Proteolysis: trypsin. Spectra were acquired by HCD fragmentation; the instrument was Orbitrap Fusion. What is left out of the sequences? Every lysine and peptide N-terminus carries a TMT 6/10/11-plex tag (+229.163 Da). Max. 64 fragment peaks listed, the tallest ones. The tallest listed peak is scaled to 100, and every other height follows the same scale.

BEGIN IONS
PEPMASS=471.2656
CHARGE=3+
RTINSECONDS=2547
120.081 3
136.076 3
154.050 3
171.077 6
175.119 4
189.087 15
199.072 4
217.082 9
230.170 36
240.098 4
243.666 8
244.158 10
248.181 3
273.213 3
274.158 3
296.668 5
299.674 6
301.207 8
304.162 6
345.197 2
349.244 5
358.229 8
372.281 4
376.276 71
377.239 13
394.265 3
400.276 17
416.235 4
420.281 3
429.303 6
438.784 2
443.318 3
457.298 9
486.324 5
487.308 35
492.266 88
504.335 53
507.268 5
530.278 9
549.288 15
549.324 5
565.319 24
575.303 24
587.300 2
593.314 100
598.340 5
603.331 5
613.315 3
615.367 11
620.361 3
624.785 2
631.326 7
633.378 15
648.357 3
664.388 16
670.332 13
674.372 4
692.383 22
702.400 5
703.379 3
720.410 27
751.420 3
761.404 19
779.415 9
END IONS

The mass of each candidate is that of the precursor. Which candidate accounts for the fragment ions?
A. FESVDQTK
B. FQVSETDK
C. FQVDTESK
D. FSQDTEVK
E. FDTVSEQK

Pick E, FDTVSEQK.

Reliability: firm
Annotation:
120.08  imm F
189.09  internal DT-CO
199.07  internal DT-H2O
217.08  internal DT
230.17  tag ion
244.16  y2-NH3++
349.24  a1
376.28  y1
377.24  b1
486.32  y2-H2O
487.31  y2-NH3
492.27  b2
504.34  y2
565.32  a3
575.30  b3-H2O
593.31  b3
615.37  y3-H2O
633.38  y3
664.39  a4
674.37  b4-H2O
692.38  b4
702.40  y4-H2O
703.38  y4-NH3
720.41  y4
751.42  a5
761.40  b5-H2O
779.42  b5